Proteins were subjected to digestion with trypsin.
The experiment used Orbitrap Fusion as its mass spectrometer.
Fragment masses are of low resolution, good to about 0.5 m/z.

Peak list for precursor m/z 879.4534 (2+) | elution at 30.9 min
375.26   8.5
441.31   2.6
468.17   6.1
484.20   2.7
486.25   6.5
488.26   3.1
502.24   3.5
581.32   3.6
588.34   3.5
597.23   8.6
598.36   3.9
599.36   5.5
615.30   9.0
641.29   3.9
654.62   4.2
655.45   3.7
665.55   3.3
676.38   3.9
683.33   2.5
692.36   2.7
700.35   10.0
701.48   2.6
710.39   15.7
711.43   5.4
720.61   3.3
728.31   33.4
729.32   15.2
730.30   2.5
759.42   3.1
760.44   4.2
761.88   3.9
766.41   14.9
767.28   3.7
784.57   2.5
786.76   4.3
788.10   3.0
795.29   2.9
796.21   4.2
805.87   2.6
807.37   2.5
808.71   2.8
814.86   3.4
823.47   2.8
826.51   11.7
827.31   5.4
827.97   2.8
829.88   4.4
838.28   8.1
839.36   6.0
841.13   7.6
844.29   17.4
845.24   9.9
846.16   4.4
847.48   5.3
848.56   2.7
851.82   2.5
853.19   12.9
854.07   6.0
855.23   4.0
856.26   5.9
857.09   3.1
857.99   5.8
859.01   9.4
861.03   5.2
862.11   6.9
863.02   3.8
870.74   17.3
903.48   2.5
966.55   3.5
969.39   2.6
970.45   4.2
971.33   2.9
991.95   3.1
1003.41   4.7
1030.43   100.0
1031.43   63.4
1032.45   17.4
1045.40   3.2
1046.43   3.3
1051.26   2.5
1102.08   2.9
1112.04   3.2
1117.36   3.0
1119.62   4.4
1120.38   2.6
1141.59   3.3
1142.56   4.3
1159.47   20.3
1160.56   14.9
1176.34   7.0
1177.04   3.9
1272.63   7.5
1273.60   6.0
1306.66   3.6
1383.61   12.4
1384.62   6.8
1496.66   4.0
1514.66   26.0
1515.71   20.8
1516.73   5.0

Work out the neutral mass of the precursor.
The neutral mass is 1756.892 Da, from (m/z − 1.00728) × 2.

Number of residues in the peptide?
Its length is 17 residues.

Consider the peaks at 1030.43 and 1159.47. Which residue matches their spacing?
The residue matching the gap of 129.04 is glutamate (E), residue mass 129.04.

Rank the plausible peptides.
ILSGDLEPSSGDVIMPK
Match confidence: 99%

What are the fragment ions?
375.26 is y3 | 468.17 is b5-H2O | 486.25 is b5 | 488.26 is y4 | 581.32 is b6-H2O | 599.36 is b6 | 700.35 is a7 | 710.39 is b7-H2O | 711.43 is b7-H2O 13C | 728.31 is b7 | 729.32 is b7 13C | 759.42 is y7 | 766.41 is y15(2+) | 807.37 is b8-H2O | 1030.43 is y10 | 1031.43 is y10 13C | 1142.56 is y11-NH3 | 1159.47 is y11 | 1160.56 is y11 13C | 1272.63 is y12 | 1273.60 is y12 13C | 1383.61 is b14 | 1384.62 is b14 13C | 1496.66 is b15-H2O | 1514.66 is b15 | 1515.71 is b15 13C

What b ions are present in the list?
b5, b6, b7, b14 and b15.